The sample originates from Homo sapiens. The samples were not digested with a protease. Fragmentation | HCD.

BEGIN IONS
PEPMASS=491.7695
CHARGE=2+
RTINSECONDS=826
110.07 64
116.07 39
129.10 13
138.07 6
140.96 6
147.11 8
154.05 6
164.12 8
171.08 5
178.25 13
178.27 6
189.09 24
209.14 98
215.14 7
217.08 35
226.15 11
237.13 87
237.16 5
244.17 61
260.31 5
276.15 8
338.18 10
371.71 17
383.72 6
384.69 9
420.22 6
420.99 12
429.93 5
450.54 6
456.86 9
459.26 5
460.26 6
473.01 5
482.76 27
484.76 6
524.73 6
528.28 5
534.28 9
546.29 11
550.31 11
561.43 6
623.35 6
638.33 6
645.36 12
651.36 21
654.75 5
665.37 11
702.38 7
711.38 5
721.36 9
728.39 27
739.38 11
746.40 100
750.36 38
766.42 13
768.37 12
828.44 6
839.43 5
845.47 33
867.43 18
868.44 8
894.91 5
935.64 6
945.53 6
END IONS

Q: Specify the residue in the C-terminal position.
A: Lysine (K)

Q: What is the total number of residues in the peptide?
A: A total of 10 residues.

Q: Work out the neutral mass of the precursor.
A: 981.524 Da, the result of (m/z minus 1.00728) times 2.

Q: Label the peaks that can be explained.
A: 147.11 = y1 +K, 244.17 = y2 +P, 459.26 = y5 +GGT, 546.29 = y6 +S, 645.36 = y7 +V, 746.40 = y8 +T, 845.47 = y9 +V, 237.13 = b2 +HV, 338.18 = b3 +T, 739.38 = b8, 129.10 = y1-18, 226.15 = y2-18, 528.28 = y6-18, 728.39 = y8-18, 721.36 = b8-18, 209.14 = a2, 711.38 = a8, 482.76 = precursor-18^2, 110.07 = H immonium

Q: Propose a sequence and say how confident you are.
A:
  HVTVSGGTPK, 0.99

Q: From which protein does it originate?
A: Nucleolar and spindle-associated protein 1 (NUSAP1, Q9BXS6), residues 307 to 316.